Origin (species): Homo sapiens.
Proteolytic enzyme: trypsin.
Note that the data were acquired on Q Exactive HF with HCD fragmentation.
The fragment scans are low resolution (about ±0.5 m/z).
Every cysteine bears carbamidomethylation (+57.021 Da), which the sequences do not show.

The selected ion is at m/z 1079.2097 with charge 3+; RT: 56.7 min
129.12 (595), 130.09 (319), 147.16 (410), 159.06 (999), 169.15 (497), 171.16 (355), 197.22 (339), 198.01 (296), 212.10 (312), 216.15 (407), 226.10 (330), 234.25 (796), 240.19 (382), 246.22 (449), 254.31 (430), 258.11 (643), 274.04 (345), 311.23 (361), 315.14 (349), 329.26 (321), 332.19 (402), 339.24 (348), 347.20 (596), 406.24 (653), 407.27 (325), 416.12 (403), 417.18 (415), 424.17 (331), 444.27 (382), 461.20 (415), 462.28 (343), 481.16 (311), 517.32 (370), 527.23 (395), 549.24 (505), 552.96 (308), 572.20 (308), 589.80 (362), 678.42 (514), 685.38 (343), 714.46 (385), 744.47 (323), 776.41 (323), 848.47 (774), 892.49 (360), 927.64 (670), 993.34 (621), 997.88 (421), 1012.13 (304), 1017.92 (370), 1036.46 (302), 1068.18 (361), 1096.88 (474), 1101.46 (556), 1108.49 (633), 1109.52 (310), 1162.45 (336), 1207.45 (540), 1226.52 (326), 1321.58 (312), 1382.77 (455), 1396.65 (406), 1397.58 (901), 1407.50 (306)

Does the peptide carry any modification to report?
None to report.

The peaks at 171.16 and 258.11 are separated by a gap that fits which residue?
Here the gap is 86.95, a match for serine (S) with its residue mass of 87.03.

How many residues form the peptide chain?
31 residues.

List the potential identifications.
LGSWQEKEEDARPNAAAPALGPVGLESDLSK
Confidence: 99%

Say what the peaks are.
159.06 immonium W | 234.25 y2+ | 848.47 y8+ | 927.64 b17++ | 258.11 b3+ | 347.20 y3+ | 129.12 y1-H2O+ | 1101.46 y11+ | 678.42 y6+ | 549.24 y5+ | 1096.88 b21++ | 1382.77 y14+ | 147.16 y1+ | 1396.65 y27++ | 444.27 b4+ | 240.19 b3-H2O+ | 1017.92 y21++ | 1068.18 b20++ | 171.16 b2+ | 462.28 y4+ | 572.20 b5+

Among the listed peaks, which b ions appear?
b2, b3, b4, b5, b17, b20 and b21.